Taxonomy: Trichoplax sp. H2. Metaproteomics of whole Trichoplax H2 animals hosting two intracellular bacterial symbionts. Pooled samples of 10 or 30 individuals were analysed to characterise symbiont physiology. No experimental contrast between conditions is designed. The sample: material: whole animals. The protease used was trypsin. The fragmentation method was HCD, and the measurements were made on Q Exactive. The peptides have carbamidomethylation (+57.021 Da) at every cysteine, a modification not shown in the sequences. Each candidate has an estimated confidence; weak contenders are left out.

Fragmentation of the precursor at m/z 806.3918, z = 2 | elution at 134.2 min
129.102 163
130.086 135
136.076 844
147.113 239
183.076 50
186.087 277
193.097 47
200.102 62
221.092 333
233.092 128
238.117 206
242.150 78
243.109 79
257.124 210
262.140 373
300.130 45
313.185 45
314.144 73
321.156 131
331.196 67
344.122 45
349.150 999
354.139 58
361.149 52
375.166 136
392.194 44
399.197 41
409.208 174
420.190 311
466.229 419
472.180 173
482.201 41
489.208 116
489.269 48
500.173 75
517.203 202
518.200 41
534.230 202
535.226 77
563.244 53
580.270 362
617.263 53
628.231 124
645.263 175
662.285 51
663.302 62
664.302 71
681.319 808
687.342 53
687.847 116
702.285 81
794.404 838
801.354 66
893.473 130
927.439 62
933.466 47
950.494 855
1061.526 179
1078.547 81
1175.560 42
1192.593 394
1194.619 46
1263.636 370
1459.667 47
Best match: YGQANQGVITDGFNK (prob. 99%)
PTMs: none | Theoretical neutral mass: 1610.7689 Da | Error: +0.1 ppm | Cleavages seen: 10 of 14 | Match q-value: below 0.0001 | Source protein: Tetraspanin (TRIADDRAFT_38462, B3SBM3) | Location: 126-140 | Neutral mass: 1610.769 Da
Explained peaks:
| m/z | ion |
|---|---|
| 129.102 | y1-H2O |
| 130.086 | y1-NH3 |
| 136.076 | imm. Y |
| 147.113 | y1 |
| 186.087 | int GQ |
| 193.097 | a2 |
| 200.102 | int QA |
| 221.092 | b2 |
| 243.109 | int NQ |
| 257.124 | int GQA |
| 300.130 | int NQG |
| 314.144 | int QAN |
| 321.156 | a3 |
| 349.150 | b3 |
| 392.194 | a4 |
| 399.197 | int NQGV |
| 420.190 | b4 |
| 517.203 | b5-NH3 |
| 534.230 | b5 |
| 563.244 | y5-NH3 |
| 580.270 | y5 |
| 645.263 | b6-NH3 |
| 662.285 | b6 |
| 663.302 | y6-H2O |
| 681.319 | y6 |
| 687.342 | y13-H2O^2+ |
| 702.285 | b7-NH3 |
| 794.404 | y7 |
| 801.354 | b8-NH3 |
| 893.473 | y8 |
| 933.466 | y9-NH3 |
| 950.494 | y9 |
| 1061.526 | y10-NH3 |
| 1078.547 | y10 |
| 1175.560 | y11-NH3 |
| 1192.593 | y11 |
| 1263.636 | y12 |